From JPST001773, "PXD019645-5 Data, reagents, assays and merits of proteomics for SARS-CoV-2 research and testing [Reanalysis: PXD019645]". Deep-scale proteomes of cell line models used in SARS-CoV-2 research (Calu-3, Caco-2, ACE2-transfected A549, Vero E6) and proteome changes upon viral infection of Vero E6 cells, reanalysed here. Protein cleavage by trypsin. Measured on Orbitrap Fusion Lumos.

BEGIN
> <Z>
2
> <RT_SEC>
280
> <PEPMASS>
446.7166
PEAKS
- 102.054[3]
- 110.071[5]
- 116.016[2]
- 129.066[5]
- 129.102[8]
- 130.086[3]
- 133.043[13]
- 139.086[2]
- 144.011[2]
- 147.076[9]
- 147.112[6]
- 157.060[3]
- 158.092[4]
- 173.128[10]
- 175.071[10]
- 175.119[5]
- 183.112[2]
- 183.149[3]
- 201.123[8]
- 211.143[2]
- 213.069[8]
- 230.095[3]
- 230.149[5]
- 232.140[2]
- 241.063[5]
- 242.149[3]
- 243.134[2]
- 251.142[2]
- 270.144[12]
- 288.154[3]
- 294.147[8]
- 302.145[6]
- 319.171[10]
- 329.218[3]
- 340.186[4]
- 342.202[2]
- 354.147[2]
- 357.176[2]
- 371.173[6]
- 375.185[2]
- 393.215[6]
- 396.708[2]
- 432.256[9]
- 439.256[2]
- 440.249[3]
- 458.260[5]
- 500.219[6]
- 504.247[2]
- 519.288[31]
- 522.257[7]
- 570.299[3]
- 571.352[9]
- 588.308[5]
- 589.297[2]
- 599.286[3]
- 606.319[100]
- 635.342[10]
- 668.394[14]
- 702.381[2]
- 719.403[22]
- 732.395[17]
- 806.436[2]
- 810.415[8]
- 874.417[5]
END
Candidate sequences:
1) C[+57.0215]PLEVM[+15.9949]K (near certain, 99%)
Theoretical neutral mass: 891.4194 Da; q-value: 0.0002; Measured neutral mass: 891.419 Da
Fragment matches:
mz,ion
147.112,y(1)
294.147,y(2)
393.215,y(3)
522.257,y(4)
635.342,y(5)
732.395,y(6)
371.173,b(3)
500.219,b(4)
599.286,b(5)
129.102,y(1)-H2O
130.086,y(1)-NH3
230.149,y(2)-CH4SO
329.218,y(3)-CH4SO
458.260,y(4)-CH4SO
504.247,y(4)-H2O
668.394,y(6)-CH4SO
133.043,a(1)
230.095,a(2)
102.054,imm(E)
Apparently also in the isolation window: SSISSISGR (2+, m/z 447.24): b(2) 175.071, y(1) 175.119, y(2) 232.140, b(3) 288.154, y(3) 319.171, b(4) 375.185, y(4) 432.256, y(5) 519.288, y(6) 606.319, y(7) 719.403, y(8) 806.436